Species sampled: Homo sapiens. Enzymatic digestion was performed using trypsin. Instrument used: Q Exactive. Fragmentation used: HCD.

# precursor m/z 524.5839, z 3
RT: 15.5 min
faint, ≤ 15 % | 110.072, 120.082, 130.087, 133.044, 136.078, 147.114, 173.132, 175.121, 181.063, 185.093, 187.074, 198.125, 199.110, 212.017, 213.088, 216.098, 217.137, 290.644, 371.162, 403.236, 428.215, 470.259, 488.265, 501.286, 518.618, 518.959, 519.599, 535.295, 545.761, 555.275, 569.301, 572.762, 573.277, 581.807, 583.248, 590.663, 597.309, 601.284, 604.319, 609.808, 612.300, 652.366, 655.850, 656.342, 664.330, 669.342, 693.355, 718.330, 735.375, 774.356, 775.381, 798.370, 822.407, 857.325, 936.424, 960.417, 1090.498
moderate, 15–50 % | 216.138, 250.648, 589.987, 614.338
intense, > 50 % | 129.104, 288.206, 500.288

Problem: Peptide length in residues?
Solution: A total of 14 residues.

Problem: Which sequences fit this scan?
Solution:
#1 SKPDPSGEC[Carbamidomethyl]NPDLR	99%

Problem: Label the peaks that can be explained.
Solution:
- 175.121: y1+
- 288.206: y2+
- 403.236: y3+
- 500.288: y4+
- 250.648: y4++
- 614.338: y5+
- 774.356: y6+
- 960.417: y8+
- 572.762: y10++
- 216.138: b2+
- 428.215: b4+
- 612.300: b6+
- 798.370: b8+
- 597.309: y5-NH3+
- 198.125: b2-H2O+
- 199.110: b2-NH3+
- 371.162: int(PSGE)
- 133.044: C(cam) immonium

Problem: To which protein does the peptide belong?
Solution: Histone-binding protein RBBP4 (RBBP4, Q09028), residues 159 to 172.

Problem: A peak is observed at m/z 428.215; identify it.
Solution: The peak at m/z 428.215 belongs to b4+, i.e. the first 4 residues (SKPD), charge 1+.